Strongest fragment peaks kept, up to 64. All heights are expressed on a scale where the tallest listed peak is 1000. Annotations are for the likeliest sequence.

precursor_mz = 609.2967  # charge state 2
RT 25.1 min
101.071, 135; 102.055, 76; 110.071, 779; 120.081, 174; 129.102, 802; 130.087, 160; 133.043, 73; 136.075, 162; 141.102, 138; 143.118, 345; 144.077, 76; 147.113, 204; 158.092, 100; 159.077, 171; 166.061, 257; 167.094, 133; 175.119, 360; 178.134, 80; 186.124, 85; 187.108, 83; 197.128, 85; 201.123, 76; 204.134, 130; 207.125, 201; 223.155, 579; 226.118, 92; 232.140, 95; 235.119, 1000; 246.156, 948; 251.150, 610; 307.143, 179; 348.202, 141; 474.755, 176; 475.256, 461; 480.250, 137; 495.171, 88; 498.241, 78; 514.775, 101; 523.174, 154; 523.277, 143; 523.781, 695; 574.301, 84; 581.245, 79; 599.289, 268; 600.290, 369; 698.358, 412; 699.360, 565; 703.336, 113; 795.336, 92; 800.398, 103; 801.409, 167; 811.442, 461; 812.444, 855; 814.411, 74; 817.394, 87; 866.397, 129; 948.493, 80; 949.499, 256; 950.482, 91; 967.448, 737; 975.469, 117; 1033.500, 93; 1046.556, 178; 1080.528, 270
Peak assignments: 175.119 = y1 +R, 703.336 = y5, 866.397 = y6 +Y, 967.448 = y7 +T, 1080.528 = y8 +L, 251.150 = b2 +HL, 158.092 = y1-NH3, 223.155 = a2, 600.290 = prec-H2O²⁺, 102.055 = immonium E, 110.071 = immonium H, 136.075 = immonium Y
Proposed peptides: {"HLTYENVE[+57.0215]R": "possible", "HLTYE[+57.0215]NVER": "unlikely"}
Positional isomers that this scan does not fully resolve.

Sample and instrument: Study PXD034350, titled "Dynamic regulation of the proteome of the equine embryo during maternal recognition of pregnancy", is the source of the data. Origin (species): Equus caballus. Experimental condition: material: embryo (conceptus). The digestion used trypsin. Fragmentation by HCD; spectra measured on Q Exactive HF.